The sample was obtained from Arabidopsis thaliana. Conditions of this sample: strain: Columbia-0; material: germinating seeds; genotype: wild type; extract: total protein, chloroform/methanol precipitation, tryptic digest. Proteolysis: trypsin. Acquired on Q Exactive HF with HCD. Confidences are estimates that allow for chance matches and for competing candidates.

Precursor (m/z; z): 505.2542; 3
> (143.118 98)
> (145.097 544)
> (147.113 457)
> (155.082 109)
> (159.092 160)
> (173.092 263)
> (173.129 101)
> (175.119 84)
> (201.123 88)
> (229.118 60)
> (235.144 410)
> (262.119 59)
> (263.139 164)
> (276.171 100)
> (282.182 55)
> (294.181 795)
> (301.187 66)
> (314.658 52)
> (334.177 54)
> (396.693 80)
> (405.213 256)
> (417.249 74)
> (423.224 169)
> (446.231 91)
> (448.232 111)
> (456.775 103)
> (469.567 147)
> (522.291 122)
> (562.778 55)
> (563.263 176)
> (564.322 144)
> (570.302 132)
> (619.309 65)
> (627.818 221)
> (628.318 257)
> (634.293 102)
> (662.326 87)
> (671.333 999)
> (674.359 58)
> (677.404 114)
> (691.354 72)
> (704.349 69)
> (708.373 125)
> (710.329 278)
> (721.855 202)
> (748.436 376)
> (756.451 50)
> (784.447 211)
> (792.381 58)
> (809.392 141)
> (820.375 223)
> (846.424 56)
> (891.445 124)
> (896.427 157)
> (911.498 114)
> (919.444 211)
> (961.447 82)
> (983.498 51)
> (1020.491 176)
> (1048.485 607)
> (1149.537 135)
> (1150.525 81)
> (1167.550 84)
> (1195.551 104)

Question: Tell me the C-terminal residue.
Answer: It is lysine (K).

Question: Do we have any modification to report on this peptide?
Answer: Yes, modified as follows: deamidation on N4.

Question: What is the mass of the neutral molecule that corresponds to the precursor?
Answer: 1512.741 Da, where the mass equals 3 times (m/z − 1.00728).

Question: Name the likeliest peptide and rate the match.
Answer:
* ATSN(+0.98)RFQWVEFK: 98%

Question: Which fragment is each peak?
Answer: 145.097 = a2, 147.113 = y1, 155.082 = b2-H2O, 159.092 = imm. W, 173.092 = b2, 201.123 = internal-VE-CO, 229.118 = internal-VE, 276.171 = y2-H2O, 294.181 = y2, 405.213 = y3-H2O, 423.224 = y3, 522.291 = y4, 570.302 = y8++, 619.309 = y9-NH3++, 627.818 = y9++, 628.318 = y9++ M+1, 662.326 = y10-H2O++, 671.333 = y10++, 708.373 = y5, 721.855 = y11++, 983.498 = y7

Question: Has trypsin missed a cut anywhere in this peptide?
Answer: The chain stayed uncut after R5, which makes 1.